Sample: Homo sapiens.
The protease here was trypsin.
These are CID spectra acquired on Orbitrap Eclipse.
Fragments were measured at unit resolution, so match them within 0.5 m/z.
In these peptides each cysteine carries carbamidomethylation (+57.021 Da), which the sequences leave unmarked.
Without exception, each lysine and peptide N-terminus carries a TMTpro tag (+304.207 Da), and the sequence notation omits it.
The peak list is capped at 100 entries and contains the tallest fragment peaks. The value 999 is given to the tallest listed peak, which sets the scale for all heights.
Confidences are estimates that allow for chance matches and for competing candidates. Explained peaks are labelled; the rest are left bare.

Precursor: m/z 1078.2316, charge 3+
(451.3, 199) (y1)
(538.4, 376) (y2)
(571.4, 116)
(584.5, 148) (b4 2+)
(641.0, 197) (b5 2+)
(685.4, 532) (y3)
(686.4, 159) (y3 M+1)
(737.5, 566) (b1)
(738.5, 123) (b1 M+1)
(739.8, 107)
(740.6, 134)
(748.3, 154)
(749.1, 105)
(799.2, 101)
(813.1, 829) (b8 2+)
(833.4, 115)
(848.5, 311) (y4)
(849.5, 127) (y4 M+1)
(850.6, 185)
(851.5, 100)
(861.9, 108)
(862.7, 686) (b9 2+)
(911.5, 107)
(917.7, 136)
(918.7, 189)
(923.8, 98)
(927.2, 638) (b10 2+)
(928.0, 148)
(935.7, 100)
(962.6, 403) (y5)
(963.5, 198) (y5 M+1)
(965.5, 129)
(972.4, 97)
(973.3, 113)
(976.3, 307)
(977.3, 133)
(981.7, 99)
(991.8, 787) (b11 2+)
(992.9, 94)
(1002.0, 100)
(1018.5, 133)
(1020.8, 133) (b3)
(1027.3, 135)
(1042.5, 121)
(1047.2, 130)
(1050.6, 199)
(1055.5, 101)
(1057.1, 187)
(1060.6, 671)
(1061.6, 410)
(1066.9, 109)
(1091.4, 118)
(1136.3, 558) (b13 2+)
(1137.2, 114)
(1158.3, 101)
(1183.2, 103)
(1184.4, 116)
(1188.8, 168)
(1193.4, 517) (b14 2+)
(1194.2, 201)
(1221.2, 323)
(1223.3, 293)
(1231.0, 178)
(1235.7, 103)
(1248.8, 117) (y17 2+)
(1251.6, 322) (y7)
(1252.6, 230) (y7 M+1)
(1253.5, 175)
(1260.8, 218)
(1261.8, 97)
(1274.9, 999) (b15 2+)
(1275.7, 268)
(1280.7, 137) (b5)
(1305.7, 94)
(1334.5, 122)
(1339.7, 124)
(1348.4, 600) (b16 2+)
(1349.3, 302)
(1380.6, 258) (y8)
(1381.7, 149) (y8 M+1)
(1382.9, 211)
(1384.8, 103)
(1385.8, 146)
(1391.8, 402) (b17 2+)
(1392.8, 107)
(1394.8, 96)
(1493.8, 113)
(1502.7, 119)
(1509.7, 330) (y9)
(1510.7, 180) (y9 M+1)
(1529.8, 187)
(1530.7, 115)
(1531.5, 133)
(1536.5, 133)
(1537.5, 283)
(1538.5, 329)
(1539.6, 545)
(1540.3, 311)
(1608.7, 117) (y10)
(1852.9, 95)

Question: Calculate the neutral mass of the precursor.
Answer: Applying (m/z − 1.00728) × 3 yields 3231.673 Da.

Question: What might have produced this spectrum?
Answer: KPWFLTNEVEECENYFSK - 99%

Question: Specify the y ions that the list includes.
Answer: y1, y2, y3, y4, y5, y7, y8, y9, y10 and y17.

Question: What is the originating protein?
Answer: NAD-capped RNA hydrolase NUDT12 (NUDT12, Q9BQG2), residues 106 to 123.

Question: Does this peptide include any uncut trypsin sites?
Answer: No.